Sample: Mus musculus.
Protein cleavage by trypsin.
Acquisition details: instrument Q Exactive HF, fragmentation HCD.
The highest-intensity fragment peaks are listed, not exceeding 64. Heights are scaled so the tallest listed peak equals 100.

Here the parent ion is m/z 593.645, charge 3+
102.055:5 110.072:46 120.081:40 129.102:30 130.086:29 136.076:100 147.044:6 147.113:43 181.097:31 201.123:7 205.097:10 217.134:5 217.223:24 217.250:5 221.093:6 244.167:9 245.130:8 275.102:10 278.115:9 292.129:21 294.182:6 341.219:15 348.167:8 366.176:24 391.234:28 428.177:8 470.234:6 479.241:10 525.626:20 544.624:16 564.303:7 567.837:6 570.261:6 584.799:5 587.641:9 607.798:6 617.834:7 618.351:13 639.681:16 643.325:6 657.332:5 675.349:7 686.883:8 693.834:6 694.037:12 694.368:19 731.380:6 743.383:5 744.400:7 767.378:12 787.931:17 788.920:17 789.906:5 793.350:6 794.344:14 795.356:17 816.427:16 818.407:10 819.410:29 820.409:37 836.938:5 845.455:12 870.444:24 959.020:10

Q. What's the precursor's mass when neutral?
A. That works out to 1777.913 Da: (m/z − 1.00728) × 3.

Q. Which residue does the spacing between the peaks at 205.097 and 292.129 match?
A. For a gap of 87.032, the match is serine (S), with residue mass 87.032.

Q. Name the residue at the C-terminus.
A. K, that is, lysine.

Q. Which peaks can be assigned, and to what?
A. 147.11: y_1, 567.84: y_11^2, 618.35: y_12^2, 686.88: y_13^2, 744.40: y_14^2, 816.43: y_16^2, 544.62: y_16^3, 205.10: b_2, 292.13: b_3, 607.80: b_12^2, 657.33: b_13^2, 767.38: b_15^2, 129.10: y_1-H2O, 130.09: y_1-NH3, 587.64: precursor-H2O^3, 110.07: imm. H, 120.08: imm. F, 136.08: imm. Y

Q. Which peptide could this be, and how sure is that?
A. FGSDHTGVGRSIVYGVK
Certainty: 99%